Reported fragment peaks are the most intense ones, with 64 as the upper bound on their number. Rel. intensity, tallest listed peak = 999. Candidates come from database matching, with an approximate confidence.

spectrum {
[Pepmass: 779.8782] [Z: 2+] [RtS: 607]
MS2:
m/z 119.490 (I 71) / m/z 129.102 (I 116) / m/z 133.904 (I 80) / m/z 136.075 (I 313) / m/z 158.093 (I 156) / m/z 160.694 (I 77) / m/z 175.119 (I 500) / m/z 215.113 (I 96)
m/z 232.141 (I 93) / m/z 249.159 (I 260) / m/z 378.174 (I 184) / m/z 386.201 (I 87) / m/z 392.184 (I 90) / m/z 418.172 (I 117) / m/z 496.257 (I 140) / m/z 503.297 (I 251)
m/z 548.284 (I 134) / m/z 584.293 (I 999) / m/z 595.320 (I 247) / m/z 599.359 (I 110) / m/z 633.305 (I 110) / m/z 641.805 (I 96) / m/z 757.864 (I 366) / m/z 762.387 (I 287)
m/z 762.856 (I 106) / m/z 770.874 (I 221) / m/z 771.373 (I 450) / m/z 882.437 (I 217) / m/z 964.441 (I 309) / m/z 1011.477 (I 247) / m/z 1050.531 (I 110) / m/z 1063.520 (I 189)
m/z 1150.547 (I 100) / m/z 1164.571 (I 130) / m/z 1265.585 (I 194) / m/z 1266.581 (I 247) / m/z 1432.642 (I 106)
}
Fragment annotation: 175.119: y1+ +R, 232.141: y2+ +G, 595.320: y5+ +ISY, 882.437: y8+ +TGE, 1011.477: y9+ +E, 584.293: y10++ +R, 641.805: y11++ +D, 392.184: b3+ +IYD, 548.284: b4+ +R, 964.441: b8+, 1164.571: b10+ +IS, 158.093: y1-NH3+, 215.113: y2-NH3+, 378.174: y3-NH3+, 1150.547: y10-NH3+, 1265.585: y11-NH3+, 249.159: a2+, 770.874: parent-H2O++, 771.373: parent-NH3++, 136.075: Imm-Y, 1266.581: y11-NH3+ isotope
Candidate: IYDRETGEISYGR 99%
Mods: none | Calculated monoisotopic mass: 1557.7423 Da | Precursor error: -0.3 ppm | Share of listed intensity explained: 69% | Backbone bonds with an ion: 8 of 12 | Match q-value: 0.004 | Precursor neutral mass: 1557.742 Da | Order taken from the database: I1-Y2, T6-E8, I9-S10

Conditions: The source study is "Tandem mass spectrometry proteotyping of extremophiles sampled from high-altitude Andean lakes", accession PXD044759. Protease: trypsin. The instrument used was Q Exactive HF.